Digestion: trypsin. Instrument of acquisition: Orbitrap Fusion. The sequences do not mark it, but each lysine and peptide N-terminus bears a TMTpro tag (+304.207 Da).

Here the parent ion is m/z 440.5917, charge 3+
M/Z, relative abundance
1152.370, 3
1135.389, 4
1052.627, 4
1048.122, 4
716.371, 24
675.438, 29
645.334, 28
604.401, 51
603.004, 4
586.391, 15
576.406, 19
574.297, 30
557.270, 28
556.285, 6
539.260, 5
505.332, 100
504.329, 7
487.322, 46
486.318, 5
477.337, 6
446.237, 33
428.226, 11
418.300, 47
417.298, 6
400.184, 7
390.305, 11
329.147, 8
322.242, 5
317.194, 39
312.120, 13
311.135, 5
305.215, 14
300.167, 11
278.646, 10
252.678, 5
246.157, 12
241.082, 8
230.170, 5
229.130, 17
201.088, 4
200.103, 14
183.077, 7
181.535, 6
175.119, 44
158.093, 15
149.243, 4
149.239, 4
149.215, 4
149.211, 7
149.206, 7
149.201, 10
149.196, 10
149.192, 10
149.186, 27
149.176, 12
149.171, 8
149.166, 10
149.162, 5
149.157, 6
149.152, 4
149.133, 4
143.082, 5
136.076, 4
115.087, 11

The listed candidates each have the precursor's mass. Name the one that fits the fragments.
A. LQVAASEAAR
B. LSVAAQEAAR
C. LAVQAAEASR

The answer is B. b and y ions matched: 5 for A, 11 for B and 2 for C.

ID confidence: 0.99
Fragment assignments:
| m/z | ion |
|---|---|
| 175.12 | y1 |
| 246.16 | y2 |
| 317.19 | y3 |
| 446.24 | y4 |
| 574.30 | y5 |
| 645.33 | y6 |
| 716.37 | y7 |
| 418.30 | b1 |
| 505.33 | b2 |
| 604.40 | b3 |
| 675.44 | b4 |
| 158.09 | y1-NH3 |
| 229.13 | y2-NH3 |
| 300.17 | y3-NH3 |
| 428.23 | y4-H2O |
| 556.29 | y5-H2O |
| 557.27 | y5-NH3 |
| 278.65 | y5-H2O^2 |
| 487.32 | b2-H2O |
| 586.39 | b3-H2O |
| 390.31 | a1 |
| 477.34 | a2 |
| 576.41 | a3 |
| 115.09 | int(AA-CO) |
| 143.08 | int(AA) |
| 183.08 | int(EA-H2O) |
| 200.10 | int(AQ) |
| 201.09 | int(EA) |
| 311.14 | int(AQE-H2O) |
| 329.15 | int(AQE) |
| 400.18 | int(AAQE) |
| 305.22 | tag ion |